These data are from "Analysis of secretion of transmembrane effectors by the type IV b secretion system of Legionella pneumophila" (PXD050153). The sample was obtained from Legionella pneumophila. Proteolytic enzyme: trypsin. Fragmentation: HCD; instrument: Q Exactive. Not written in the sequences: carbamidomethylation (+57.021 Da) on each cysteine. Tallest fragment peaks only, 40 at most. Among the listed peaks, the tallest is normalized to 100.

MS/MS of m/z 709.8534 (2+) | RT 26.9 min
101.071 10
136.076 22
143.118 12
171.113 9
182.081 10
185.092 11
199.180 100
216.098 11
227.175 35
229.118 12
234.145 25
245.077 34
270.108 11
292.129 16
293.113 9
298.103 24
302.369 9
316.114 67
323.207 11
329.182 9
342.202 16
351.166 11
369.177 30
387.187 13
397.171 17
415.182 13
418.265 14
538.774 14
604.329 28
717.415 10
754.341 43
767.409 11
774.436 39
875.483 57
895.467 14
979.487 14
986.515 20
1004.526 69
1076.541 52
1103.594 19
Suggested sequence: EDAVETGLGEAISK 99%
Modifications: none; Monoisotopic mass: 1417.6937 Da; Bonds covered: 9 of 13; Protein's organism: Legionella pneumophila; Order not shown by the fragments: E1-D2, G9-E10, A11-I12, S13-K14
What each peak is: {"y10": 1004.526, "b3": 316.114, "y9": 875.483, "y8": 774.436, "b2": 245.077, "y6": 604.329, "y2": 234.145, "b3-H2O": 298.103, "y10-H2O": 986.515, "y11": 1103.594, "b4-H2O": 397.171, "y4": 418.265, "b4": 415.182, "a4": 387.187, "internal-AV-CO": 143.118, "internal-VE": 229.118, "y7": 717.415, "internal-AV": 171.113, "internal-TGLG": 329.182}